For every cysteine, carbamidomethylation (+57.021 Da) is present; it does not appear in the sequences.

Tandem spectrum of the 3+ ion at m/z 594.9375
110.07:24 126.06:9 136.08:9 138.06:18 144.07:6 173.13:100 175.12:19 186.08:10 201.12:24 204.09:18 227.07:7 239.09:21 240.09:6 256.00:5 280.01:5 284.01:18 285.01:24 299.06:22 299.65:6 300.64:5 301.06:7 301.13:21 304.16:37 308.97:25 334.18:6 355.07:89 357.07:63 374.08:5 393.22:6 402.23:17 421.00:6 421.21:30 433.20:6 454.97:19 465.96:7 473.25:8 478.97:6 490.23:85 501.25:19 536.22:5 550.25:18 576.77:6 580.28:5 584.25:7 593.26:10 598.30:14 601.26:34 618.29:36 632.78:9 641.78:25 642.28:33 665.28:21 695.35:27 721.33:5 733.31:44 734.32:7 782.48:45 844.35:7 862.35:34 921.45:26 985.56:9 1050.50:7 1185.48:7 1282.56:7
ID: SLYHPPPEEDQGEER
How sure: high
Molecular formula: C76H111N21O29
Monoisotopic mass: 1781.7857 Da
Bond coverage: 11 of 14
Taxon: Homo sapiens
Order not shown by the fragments: S1-L2, Y3-H4, P7-E8
Fragment ions:
110.07 24 H immonium
126.06 9 none
136.08 9 Y immonium
138.06 18 none
144.07 6 none
173.13 100 a2
175.12 19 y1
186.08 10 none
201.12 24 b2
204.09 18 none
227.07 7 none
239.09 21 none
240.09 6 none
256.00 5 none
280.01 5 none
284.01 18 none
285.01 24 none
299.06 22 none
299.65 6 b5++
300.64 5 y5-H2O++
301.06 7 none
301.13 21 y5-NH3++
304.16 37 y2
308.97 25 none
334.18 6 none
355.07 89 none
357.07 63 none
374.08 5 none
393.22 6 none
402.23 17 none
421.00 6 none
421.21 30 int(PPPE)
433.20 6 y3
454.97 19 none
465.96 7 none
473.25 8 a4
478.97 6 none
490.23 85 y4
501.25 19 b4
536.22 5 y9-NH3++
550.25 18 int(PPPEE)
576.77 6 none
580.28 5 b5-H2O
584.25 7 y10-H2O++
593.26 10 y10++
598.30 14 b5
601.26 34 y5-NH3
618.29 36 y5
632.78 9 y11-H2O++
641.78 25 y11++
642.28 33 y11++ isotope
665.28 21 int(PPPEED)
695.35 27 b6
721.33 5 none
733.31 44 y6
734.32 7 none
782.48 45 none
844.35 7 y7-H2O
862.35 34 y7
921.45 26 b8
985.56 9 none
1050.50 7 b9
1185.48 7 none
1282.56 7 y11

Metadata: Sample: Homo sapiens. For these spectra the fragmentation method was HCD.